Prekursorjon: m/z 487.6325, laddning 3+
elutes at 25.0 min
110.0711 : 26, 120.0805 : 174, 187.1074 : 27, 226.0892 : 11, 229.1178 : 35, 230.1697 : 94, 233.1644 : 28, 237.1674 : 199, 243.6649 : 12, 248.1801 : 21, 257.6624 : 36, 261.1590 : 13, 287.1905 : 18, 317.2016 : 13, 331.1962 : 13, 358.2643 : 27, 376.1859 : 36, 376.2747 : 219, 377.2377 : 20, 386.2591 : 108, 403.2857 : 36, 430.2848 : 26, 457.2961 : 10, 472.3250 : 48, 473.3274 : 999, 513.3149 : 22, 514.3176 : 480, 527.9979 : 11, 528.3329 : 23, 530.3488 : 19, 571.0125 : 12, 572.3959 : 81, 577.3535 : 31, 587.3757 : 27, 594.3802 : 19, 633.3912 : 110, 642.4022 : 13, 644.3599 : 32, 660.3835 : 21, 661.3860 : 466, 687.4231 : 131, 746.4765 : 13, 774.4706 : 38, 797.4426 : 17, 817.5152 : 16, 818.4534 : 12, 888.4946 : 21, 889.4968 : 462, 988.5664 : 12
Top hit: [TMT6plex]-GVQFIDVPK[TMT6plex]
Conf.: confident, 99%
Modifications: a TMT 6/10/11-plex tag on the N-terminus and a TMT 6/10/11-plex tag on K9; Elemental formula: C63[13C]8H115N13[15N]2O17; Precursor mass error: -3.3 ppm; Explained intensity: 87%; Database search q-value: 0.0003; Source protein: 4-hydroxyphenylpyruvate dioxygenase (CTHT_0002700, G0RZE7); Precursor neutral mass: 1459.876 Da
Interpreted peaks: 120.0805: F immonium, 229.1178: int. ID, 230.1697: whole tag, 233.1644: int. FI-CO, 237.1674: y2 2+, 261.1590: int. FI, 287.1905: b1, 358.2643: a2, 376.1859: int. FID, 376.2747: y1, 386.2591: b2, 473.3274: y2, 514.3176: b3, 572.3959: y3, 633.3912: a4, 644.3599: b4-NH3, 661.3860: b4, 687.4231: y4, 746.4765: a5, 774.4706: b5, 889.4968: b6, 988.5664: b7

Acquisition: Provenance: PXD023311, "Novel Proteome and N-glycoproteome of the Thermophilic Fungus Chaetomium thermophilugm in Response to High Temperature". The analysed material came from Thermochaetoides thermophila. Proteolytic enzyme: trypsin. MS instrument: Q Exactive Plus | fragmentation: HCD.